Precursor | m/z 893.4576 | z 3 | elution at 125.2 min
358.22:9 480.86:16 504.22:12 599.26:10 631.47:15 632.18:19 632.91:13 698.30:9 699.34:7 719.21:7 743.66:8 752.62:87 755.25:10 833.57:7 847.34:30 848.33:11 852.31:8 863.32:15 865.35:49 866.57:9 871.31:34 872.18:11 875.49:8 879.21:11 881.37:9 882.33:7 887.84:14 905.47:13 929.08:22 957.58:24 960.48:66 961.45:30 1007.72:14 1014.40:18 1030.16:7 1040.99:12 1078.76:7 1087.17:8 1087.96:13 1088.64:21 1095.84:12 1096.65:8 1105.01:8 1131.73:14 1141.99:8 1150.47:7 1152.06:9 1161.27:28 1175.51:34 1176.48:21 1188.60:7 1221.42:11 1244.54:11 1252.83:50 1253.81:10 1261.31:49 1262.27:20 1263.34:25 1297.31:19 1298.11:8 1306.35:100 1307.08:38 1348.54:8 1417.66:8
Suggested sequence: [TMT6plex]-QLQSLTC[Carbamidomethyl]DLESLRGTNESLER
Probability correct: 0.99
Not ruled out: nothing close
Mods: a TMT 6/10/11-plex tag on the N-terminus and carbamidomethylation on C7
Molecular formula: C107[13C]4H189N32[15N]O41S
Calculated mass: 2677.3544 Da
Share of listed intensity explained: 30%
Bonds covered: 10 of 20
Protein: Glial fibrillary acidic protein (GFAP, P14136)
Position in protein: 288-308
Protein's organism: Homo sapiens
Order taken from the database: S4-D8, L9-E10, S11-R13, G14-E17
Annotated peaks: b1 358.22, y4 504.22, b3 599.26, y11++ 631.47, y13++ 752.62, y8 905.47, b15-H2O++ 957.58, y18++ 1040.99, b17++ 1087.96, y19++ 1105.01, b18++ 1131.73, y20++ 1161.27, b8 1175.51, b8 M+1 1176.48, b19++ 1188.60, b20++ 1252.83, b10 1417.66

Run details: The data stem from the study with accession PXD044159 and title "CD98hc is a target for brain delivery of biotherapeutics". Species sampled: Homo sapiens. The proteins underwent trypsin digestion. The instrument was Orbitrap Fusion, and the fragmentation method was CID. Fragment masses are of low resolution, good to about 0.5 m/z.